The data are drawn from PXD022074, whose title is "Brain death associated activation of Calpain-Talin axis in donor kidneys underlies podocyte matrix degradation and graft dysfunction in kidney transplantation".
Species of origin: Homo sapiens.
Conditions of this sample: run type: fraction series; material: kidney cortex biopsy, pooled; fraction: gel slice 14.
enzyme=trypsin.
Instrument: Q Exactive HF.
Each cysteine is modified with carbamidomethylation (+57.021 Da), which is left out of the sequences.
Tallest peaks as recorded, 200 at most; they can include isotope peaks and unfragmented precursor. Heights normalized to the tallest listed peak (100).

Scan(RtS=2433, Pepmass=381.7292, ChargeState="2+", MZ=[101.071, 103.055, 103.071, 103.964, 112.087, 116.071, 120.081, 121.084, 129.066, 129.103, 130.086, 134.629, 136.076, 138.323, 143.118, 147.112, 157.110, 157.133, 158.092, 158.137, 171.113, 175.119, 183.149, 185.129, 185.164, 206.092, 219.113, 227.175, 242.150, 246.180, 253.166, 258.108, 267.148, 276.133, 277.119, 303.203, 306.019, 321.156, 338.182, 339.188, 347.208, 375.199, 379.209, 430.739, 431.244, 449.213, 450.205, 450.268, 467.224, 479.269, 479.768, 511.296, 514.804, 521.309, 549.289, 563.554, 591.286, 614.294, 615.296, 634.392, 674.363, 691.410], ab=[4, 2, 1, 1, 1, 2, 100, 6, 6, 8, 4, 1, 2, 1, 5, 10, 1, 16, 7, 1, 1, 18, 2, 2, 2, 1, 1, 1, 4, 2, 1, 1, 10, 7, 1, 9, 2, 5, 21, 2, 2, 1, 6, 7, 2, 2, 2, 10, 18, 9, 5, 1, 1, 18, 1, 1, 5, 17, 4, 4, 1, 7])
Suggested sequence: AGLAFGVK, secure
Modifications: none; Molecular formula: C36H59N9O9; Calculated monoisotopic mass: 761.4436 Da; Precursor mass error: +0.4 ppm; Matched intensity: 56%; Bonds covered: 7 of 7; Protein match: Hydroxyproline dehydrogenase (PRODH2, Q9UF12); Taxon: Homo sapiens; Measured neutral mass: 761.444 Da; Order not shown by the fragments: none
Ions assigned: y1 (147.112), y2 (246.180), y3 (303.203), y4 (450.268), y5 (521.309), y6 (634.392), y7 (691.410), b2 (129.066), b3 (242.150), y1-18 (129.103), y1-17 (130.086), a2 (101.071), internal-GL-28 (143.118), internal-LA-28 (157.133), internal-GL (171.113), internal-LA (185.129), internal-AF (219.113), internal-AFG (276.133), imm F (120.081), imm F+i (121.084), internal-LA-28+i (158.137)